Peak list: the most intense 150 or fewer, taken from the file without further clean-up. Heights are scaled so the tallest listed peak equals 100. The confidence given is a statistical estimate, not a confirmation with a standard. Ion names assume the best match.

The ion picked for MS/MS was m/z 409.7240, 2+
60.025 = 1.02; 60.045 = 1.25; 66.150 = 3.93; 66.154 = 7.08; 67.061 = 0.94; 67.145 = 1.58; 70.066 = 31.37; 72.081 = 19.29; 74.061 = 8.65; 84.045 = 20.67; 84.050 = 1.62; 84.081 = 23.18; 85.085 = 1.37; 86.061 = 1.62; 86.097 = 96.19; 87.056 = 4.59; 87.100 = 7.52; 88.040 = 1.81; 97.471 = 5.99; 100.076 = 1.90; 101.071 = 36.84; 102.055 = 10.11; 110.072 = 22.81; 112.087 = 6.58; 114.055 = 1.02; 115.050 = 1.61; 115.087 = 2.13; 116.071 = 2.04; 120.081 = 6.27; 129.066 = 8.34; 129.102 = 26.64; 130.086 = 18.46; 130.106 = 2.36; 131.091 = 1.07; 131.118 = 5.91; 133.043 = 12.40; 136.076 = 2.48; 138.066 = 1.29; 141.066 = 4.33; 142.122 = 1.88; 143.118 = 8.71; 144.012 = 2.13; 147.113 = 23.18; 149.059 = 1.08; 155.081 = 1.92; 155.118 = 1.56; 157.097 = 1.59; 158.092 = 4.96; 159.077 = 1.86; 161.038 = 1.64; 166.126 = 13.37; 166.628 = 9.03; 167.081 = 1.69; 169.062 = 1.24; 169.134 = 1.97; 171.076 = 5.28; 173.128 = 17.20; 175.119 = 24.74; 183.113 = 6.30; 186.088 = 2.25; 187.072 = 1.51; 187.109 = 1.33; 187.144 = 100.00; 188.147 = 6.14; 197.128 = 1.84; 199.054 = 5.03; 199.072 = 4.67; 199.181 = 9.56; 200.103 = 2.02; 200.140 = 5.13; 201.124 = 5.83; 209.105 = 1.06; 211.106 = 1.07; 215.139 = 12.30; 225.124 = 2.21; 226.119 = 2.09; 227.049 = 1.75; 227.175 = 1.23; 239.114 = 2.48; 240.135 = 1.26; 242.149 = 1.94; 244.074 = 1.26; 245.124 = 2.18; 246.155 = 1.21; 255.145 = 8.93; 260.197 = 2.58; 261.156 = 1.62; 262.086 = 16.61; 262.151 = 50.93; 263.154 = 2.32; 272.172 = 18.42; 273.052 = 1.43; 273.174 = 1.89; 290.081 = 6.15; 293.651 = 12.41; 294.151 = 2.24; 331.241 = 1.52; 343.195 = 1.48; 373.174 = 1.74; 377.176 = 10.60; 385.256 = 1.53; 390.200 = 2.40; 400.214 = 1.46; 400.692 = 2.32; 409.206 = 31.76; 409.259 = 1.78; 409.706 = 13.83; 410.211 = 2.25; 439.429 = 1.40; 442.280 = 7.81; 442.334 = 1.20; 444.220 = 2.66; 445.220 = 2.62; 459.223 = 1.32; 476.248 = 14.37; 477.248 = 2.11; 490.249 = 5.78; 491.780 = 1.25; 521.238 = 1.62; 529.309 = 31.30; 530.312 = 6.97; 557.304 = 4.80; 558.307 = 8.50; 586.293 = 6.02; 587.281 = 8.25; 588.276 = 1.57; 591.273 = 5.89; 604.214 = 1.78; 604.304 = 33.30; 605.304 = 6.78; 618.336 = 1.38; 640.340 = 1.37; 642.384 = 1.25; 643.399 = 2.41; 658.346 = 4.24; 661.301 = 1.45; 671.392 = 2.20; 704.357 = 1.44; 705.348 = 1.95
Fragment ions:
* 60.045 = S immonium
* 72.081 = V immonium
* 74.061 = a1
* 84.045 = Q-NH3 immonium
* 86.097 = L/I immonium
* 87.100 = L/I immonium iso1
* 88.040 = D immonium
* 101.071 = Q immonium
* 112.087 = R-NH3 immonium
* 158.092 = y1-NH3
* 175.119 = y1
* 187.144 = a2
* 188.147 = a2 iso1
* 197.128 = b2-H2O
* 215.139 = b2
* 242.149 = int LQ
* 245.124 = y2-NH3
* 262.151 = y2
* 263.154 = y2 iso1
* 293.651 = y5-H2O++
* 294.151 = y5-H2O++ iso1
* 343.195 = b3
* 377.176 = y3
* 459.223 = y4-NH3
* 476.248 = y4
* 477.248 = y4 iso1
* 557.304 = b5
* 586.293 = y5-H2O
* 587.281 = y5-NH3
* 604.304 = y5
* 605.304 = y5 iso1
Rank 1: TLQVDSR
Match probability: 99%
Molecular formula: C33H59N11O13; Backbone bonds with an ion: 5 of 6; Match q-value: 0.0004; Protein: Protein bassoon (Bsn, O88737); Observed mass: 817.433 Da; Residues the ladder does not order: T1-L2

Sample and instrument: The sample comes from Mus musculus. Conditions of this sample: genotype: wild type. Protein digestion was performed with trypsin. The spectra come from Q Exactive Plus, and fragmentation was by HCD.